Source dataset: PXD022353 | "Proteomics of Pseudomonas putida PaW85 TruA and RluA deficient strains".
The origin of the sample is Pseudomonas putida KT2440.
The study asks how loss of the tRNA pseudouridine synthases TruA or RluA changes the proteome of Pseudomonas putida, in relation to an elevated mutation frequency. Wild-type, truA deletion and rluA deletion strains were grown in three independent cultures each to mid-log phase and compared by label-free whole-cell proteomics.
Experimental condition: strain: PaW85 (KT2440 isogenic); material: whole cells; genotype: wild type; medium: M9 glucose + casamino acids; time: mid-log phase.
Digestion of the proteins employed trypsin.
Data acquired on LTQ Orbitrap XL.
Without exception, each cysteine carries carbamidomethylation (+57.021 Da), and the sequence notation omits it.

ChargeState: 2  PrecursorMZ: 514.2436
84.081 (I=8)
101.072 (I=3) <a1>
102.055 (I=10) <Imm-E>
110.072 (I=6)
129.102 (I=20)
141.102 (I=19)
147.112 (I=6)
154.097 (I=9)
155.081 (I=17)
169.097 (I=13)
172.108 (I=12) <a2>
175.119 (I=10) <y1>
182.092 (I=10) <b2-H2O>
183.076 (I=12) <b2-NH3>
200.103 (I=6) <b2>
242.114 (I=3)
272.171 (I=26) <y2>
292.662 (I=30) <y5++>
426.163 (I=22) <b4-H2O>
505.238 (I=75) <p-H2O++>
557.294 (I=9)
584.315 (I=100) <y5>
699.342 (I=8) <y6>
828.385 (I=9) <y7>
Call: QAEDPSQPR 0.99
Mods: none; Monoisotopic mass: 1026.4730 Da; Explained intensity: 75%; Cleavages seen: 5 of 8; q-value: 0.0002; Source protein: DUF2076 domain-containing protein (PP_4770, Q88DQ3); Organism: Pseudomonas putida; Neutral mass: 1026.473 Da; Stretches of unproven order: Q1-A2, P5-Q7